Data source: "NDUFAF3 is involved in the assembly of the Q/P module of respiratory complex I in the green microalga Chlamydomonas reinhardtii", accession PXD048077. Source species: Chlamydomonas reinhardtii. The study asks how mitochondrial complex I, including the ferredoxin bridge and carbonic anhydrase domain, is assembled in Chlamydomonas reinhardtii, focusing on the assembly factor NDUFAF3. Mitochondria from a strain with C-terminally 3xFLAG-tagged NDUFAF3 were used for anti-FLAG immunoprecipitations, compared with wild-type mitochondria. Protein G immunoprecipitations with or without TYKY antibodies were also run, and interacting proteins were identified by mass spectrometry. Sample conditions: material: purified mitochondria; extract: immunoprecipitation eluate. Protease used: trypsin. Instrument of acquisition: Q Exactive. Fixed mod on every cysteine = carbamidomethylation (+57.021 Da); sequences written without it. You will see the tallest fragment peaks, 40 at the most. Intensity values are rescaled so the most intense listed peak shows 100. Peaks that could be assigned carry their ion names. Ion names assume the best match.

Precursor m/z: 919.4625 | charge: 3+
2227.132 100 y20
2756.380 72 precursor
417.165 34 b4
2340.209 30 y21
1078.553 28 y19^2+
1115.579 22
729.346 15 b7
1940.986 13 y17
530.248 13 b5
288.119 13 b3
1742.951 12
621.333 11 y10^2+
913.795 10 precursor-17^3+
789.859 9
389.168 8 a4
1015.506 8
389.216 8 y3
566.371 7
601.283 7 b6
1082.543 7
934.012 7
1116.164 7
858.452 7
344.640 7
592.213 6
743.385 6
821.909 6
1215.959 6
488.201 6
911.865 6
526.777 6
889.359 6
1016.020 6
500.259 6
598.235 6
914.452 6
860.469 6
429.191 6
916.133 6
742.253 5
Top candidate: TDAEIAQSAEVALSELRDPQKDVDR
Conf.: high, 90%
Modifications: none; Elemental formula: C114H190N34O45; Calculated mass: 2755.3624 Da; Error: +1.2 ppm; Explained intensity: 66%